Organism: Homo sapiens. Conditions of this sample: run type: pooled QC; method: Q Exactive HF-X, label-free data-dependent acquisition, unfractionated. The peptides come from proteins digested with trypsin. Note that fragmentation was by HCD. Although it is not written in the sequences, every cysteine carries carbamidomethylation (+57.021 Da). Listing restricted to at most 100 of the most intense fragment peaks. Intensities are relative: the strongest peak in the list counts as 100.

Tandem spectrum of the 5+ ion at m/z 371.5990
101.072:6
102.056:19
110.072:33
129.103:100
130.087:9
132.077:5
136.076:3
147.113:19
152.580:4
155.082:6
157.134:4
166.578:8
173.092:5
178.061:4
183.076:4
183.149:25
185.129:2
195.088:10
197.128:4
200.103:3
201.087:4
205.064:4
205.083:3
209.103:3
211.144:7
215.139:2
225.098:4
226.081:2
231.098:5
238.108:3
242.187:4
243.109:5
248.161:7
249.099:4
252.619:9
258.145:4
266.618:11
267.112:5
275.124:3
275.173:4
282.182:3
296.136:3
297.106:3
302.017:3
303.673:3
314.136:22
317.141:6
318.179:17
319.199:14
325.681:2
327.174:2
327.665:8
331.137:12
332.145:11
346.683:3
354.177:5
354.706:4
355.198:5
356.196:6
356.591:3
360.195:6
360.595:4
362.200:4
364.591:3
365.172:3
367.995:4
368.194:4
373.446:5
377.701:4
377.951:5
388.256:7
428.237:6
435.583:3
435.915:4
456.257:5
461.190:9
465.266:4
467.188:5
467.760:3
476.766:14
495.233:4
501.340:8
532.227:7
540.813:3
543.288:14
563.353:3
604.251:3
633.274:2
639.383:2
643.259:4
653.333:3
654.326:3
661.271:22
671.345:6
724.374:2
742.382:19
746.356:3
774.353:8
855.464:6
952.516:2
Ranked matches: {"GHHEAEIKPLAQSHATK": 0.75, "GHHEAELKPLAQSHATK": 0.25}
The I/L forms fit the peaks equally well.
Measured neutral mass: 1852.959 Da
Peak assignments (first sequence):
147.113  y1
248.161  y2
319.199  y3
456.257  y4
543.288  y5
671.345  y6
742.382  y7
855.464  y8
428.237  y8^2
952.516  y9
476.766  y9^2
318.179  y9^3
540.813  y10^2
465.266  y13^3
360.195  y16^5
195.088  b2
332.145  b3
166.578  b3^2
461.190  b4
231.098  b4^2
532.227  b5
266.618  b5^2
661.271  b6
331.137  b6^2
774.353  b7
129.103  y1-H2O
130.087  y1-NH3
653.333  y6-H2O
654.326  y6-NH3
327.174  y6-H2O^2
327.665  y6-NH3^2
724.374  y7-H2O
467.760  y9-H2O^2
314.136  b3-H2O
643.259  b6-H2O
633.274  a6
746.356  a7
367.995  prec-H2O^5
368.194  prec-NH3^5
155.082  internal AT-H2O
157.134  internal LA-CO
173.092  internal AT
183.076  internal EA-H2O
183.149  internal PL-CO
185.129  internal LA
200.103  internal AQ
201.087  internal EA
209.103  internal HA
211.144  internal PL
225.098  internal SH
242.187  internal IK
249.099  internal HE-H2O
267.112  internal HE
275.124  internal HH
282.182  internal PLA
296.136  internal SHA
467.188  internal HEAE
101.072  immonium Q
102.056  immonium E
110.072  immonium H